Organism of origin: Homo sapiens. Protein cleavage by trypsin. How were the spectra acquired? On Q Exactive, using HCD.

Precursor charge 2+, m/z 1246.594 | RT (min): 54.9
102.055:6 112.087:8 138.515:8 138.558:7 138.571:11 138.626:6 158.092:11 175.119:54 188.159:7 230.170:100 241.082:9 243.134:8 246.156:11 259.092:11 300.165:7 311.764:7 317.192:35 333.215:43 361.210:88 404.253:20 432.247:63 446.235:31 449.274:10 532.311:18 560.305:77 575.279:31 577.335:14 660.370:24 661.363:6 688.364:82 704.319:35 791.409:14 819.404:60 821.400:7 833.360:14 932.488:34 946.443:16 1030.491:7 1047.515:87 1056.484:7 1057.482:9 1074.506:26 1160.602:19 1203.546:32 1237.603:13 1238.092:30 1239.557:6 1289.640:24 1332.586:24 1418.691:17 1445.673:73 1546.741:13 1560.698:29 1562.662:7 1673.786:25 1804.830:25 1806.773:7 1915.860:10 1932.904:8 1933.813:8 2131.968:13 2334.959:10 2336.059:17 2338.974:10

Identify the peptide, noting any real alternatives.
(+229.16)-MAQQMLDLEEQLEEEEAAR (0.99)

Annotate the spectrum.
175.119: y1+
246.156: y2+
317.192: y3+
446.235: y4+
575.279: y5+
704.319: y6+
833.360: y7+
946.443: y8+
1074.506: y9+
1203.546: y10+
1332.586: y11+
1445.673: y12+
1560.698: y13+
1673.786: y14+
1804.830: y15+
2131.968: y18+
361.210: b1+
432.247: b2+
560.305: b3+
688.364: b4+
819.404: b5+
932.488: b6+
1047.515: b7+
1160.602: b8+
1289.640: b9+
1418.691: b10+
1546.741: b11+
158.092: y1-NH3+
300.165: y3-NH3+
1057.482: y9-NH3+
1915.860: y16-NH3+
1030.491: b7-NH3+
333.215: a1+
404.253: a2+
532.311: a3+
660.370: a4+
791.409: a5+
241.082: internal EE-H2O
243.134: internal LE
259.092: internal EE
102.055: immonium E
112.087: immonium R-NH3
230.170: cleaved tag

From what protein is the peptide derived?
Myosin-11 (MYH11, P35749), residues 948 to 966.

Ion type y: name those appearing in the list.
y1, y2, y3, y4, y5, y6, y7, y8, y9, y10, y11, y12, y13, y14, y15 and y18.

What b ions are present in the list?
b1, b2, b3, b4, b5, b6, b7, b8, b9, b10 and b11.